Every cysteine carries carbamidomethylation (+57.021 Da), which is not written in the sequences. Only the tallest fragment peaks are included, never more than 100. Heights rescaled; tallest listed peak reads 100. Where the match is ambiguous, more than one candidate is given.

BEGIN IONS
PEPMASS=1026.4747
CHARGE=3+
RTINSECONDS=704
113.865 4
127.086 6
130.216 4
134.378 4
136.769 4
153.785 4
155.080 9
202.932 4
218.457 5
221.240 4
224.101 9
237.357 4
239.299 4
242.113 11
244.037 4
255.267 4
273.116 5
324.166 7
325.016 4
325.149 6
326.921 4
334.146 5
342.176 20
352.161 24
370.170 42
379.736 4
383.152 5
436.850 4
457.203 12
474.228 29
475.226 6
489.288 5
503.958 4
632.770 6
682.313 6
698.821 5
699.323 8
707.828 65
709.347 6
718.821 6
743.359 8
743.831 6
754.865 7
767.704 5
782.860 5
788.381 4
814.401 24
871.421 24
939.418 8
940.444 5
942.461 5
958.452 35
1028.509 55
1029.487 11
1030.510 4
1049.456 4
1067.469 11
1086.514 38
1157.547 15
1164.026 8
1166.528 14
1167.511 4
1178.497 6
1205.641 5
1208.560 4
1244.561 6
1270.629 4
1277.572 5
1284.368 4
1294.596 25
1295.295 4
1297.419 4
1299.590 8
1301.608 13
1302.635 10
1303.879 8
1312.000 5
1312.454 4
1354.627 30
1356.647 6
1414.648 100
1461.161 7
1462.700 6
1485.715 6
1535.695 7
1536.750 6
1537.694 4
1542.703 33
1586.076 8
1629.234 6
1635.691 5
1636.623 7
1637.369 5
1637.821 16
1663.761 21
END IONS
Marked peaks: y4 474.228, y8 814.401, y9 +G 871.421, y10 +S 958.452, y11 +A 1029.487, y12 +G 1086.514, y13 +A 1157.547, y15 +GS 1301.608, y16 +P[Oxidation] 1414.648, y16^2 707.828, y18 +GA 1542.703, y31^2 1354.627, b2 +GP 155.080, b3 +S 242.113, b5 +GA 370.170, b17^2 718.821, b18 +V 1535.695, b20 +GA 1663.761, y4-17 457.203, y7-18^2 342.176, y10-18 940.444, y16-18^2 698.821, y16-17^2 699.323, b3-18 224.101, b5-18 352.161, a2 127.086, internal GSAG 273.116, internal P[Oxidation]GPD 383.152
Sequences that fit: {"GPSGAP[Oxidation]GPDGNKGEAGAVGAP[Oxidation]GSAGASGP[Oxidation]GGLP[Oxidation]GER": "35%", "GPSGAPGP[Oxidation]DGNKGEAGAVGAP[Oxidation]GSAGASGP[Oxidation]GGLP[Oxidation]GER": "5%", "something else": "60%"}

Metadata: Proteins were cut into peptides with trypsin. Mass spectrometer: LTQ Orbitrap Velos.